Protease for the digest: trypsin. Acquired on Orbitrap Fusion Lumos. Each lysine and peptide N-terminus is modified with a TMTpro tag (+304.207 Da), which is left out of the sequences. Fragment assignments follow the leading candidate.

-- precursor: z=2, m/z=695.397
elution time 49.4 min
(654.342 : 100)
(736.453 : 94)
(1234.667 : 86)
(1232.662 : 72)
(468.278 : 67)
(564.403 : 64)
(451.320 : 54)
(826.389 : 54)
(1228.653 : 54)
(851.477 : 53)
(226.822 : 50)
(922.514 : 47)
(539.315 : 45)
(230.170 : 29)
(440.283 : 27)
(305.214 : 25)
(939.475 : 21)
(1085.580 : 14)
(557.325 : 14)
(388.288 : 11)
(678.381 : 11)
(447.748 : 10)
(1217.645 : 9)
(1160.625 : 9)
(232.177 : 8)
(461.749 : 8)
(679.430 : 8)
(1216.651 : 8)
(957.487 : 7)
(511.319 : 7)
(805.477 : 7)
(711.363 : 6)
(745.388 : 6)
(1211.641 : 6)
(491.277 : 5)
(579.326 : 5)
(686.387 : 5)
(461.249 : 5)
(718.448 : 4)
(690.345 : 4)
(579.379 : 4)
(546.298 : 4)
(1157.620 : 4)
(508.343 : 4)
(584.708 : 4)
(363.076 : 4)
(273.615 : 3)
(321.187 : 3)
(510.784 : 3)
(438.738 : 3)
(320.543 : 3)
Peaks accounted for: 451.320 [y1 +K], 564.403 [y2 +L], 679.430 [y3 +D], 736.453 [y4 +G], 851.477 [y5 +N(deam)], 922.514 [y6 +A], 468.278 [b1 +Y], 539.315 [b2 +A], 654.342 [b3 +N(deam)], 711.363 [b4 +G], 826.389 [b5 +D], 939.475 [b6 +L], 718.448 [y4-H2O], 440.283 [a1], 511.319 [a2], 686.387 [prec-H2O^2+], 305.214 [tag ion]
Candidate sequences:
  YAN(deam)GDLK (0.99)
Mods: deamidation on N3
Formula: C50[13C]14H102N10[15N]4O19
Intensity explained: 59%
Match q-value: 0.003
Measured neutral mass: 1388.779 Da
Residues the ladder does not order: none